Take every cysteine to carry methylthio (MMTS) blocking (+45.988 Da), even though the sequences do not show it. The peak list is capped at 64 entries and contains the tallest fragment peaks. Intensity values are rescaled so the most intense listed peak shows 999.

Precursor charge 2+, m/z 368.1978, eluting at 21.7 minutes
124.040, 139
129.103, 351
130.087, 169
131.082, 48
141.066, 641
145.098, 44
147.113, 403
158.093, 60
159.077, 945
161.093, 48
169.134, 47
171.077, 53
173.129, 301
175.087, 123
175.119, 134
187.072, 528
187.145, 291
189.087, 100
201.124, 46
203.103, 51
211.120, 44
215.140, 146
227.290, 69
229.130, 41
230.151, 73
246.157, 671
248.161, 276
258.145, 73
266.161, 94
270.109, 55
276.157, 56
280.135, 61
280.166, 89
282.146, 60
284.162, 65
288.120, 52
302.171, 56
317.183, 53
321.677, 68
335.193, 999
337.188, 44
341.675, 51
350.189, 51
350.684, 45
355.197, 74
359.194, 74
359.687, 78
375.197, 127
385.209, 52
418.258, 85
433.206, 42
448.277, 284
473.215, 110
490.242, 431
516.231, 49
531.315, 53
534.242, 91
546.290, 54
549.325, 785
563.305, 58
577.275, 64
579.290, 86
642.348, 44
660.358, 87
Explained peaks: 129.103 y(1)-H2O; 130.087 y(1)-NH3; 147.113 y(1); 159.077 a(2); 161.093 internal-ST-CO; 171.077 internal-ST-H2O; 173.129 internal-IS-CO; 187.072 b(2); 187.145 internal-TI-CO; 189.087 internal-ST; 201.124 internal-IS; 215.140 internal-TI; 230.151 y(2)-H2O; 248.161 y(2); 266.161 y(5)-H2O^2; 270.109 b(3)-H2O; 284.162 internal-TIS-H2O; 288.120 b(3); 302.171 internal-TIS; 317.183 y(3)-H2O; 335.193 y(3); 359.194 precursor-H2O^2; 359.687 precursor-NH3^2; 448.277 y(4); 531.315 y(5)-H2O; 549.325 y(5); 660.358 y(6)-H2O
Likeliest peptide: GETISTK [95%]
Monoisotopic mass: 734.3810 Da | Share of listed intensity explained: 61% | Cleavages seen: 5 of 6 | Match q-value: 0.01 | Neutral mass: 734.381 Da | Residues the ladder does not order: G1-E2

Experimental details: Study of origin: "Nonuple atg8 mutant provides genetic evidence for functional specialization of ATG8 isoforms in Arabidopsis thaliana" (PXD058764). Origin (species): Arabidopsis thaliana. Sample conditions: strain: Col-0; material: seedlings, 7-day-old; extract: streptavidin pull-down of biotinylated proteins, on-bead trypsin digest. Peptides were generated by digestion with trypsin. Fragmentation was carried out by HCD, with Orbitrap Exploris 480 as the instrument.